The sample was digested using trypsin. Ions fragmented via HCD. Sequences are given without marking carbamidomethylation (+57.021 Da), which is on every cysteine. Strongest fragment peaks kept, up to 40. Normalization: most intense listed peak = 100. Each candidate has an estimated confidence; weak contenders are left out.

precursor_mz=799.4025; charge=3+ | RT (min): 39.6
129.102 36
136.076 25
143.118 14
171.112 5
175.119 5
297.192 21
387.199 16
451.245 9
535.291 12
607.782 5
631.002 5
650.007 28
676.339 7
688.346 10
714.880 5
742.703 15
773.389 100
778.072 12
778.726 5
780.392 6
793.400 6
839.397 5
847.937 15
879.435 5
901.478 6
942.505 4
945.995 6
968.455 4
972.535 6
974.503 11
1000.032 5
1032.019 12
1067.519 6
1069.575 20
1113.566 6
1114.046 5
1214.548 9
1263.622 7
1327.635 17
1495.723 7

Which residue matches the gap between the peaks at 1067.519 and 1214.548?
The step is 147.029; methionine (M) with oxidation has residue mass 147.035 and matches it.

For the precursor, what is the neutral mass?
Computed: 2395.186 Da. Method: (m/z − 1.00728) × 3.

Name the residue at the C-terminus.
Arginine, written R.

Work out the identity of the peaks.
175.119 (y1), 676.339 (y7), 773.389 (y8), 387.199 (y8^2+), 901.478 (y9), 451.245 (y9^2+), 972.535 (y10), 1069.575 (y11), 535.291 (y11^2+), 714.880 (y14^2+), 847.937 (y16^2+), 945.995 (y18^2+), 974.503 (y19^2+), 1032.019 (y20^2+), 688.346 (y20^3+), 1113.566 (y21^2+), 742.703 (y21^3+), 171.112 (b2), 839.397 (b8), 968.455 (b9), 1067.519 (b10), 1214.548 (b11), 607.782 (b11^2+), 1327.635 (b12), 1495.723 (b14), 942.505 (y19-CH4SO^2+), 143.118 (a2), 778.072 (p-CH4SO^3+), 793.400 (p-H2O^3+), 297.192 (int. PAK), 136.076 (Y immonium)

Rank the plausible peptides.
GLYDGPVHEVM(+15.99)LPAKPGSGTQAR (confidence 0.99)